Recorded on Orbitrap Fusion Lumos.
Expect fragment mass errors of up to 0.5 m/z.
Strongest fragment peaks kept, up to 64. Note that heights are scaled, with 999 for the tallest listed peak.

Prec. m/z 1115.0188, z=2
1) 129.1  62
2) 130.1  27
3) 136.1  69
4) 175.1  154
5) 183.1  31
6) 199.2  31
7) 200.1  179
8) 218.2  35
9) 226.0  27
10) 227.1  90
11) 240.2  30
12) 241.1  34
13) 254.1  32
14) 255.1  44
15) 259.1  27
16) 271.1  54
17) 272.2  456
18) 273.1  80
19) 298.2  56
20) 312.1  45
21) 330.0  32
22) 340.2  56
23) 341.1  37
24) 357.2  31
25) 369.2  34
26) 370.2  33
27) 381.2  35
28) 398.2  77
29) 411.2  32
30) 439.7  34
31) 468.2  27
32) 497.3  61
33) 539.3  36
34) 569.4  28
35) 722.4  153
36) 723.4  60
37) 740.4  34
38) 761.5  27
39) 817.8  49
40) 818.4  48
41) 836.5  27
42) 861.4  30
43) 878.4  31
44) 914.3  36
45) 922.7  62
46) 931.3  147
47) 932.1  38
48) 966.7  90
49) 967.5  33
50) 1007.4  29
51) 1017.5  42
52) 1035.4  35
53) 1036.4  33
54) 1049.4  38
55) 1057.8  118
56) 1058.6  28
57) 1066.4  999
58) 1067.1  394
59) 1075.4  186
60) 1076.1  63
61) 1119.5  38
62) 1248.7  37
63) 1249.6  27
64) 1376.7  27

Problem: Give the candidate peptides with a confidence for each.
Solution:
1) AQAPELQQEEERPGAVGS[+79.9663]PR: 99%

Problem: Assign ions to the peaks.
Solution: 175.1 = y1, 183.1 = b2-NH3, 200.1 = b2, 255.1 = y2-NH3, 271.1 = b3, 272.2 = y2, 340.2 = a4, 341.1 = y3-H3PO4, 398.2 = y4-H3PO4, 722.4 = y8-H3PO4, 761.5 = y14-H3PO4 2+, 878.4 = y9-H3PO4, 931.3 = y16 2+ or y17-H3PO4 2+, 966.7 = y18-H3PO4 2+, 1007.4 = y10-H3PO4, 1066.4 = prec-H3PO4 2+

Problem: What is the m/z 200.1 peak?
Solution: For m/z 200.1, the assignment is b2: the first 2 residues (AQ), charge 1+.

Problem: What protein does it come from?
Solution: IQ motif and SEC7 domain-containing protein 3 (Iqsec3, Q3TES0), residues 239 to 258.

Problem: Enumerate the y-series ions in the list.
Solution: y1 and y2.

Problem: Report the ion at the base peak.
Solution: m/z 1066.4: prec-H3PO4 2+, the whole peptide after loss of phosphoric acid.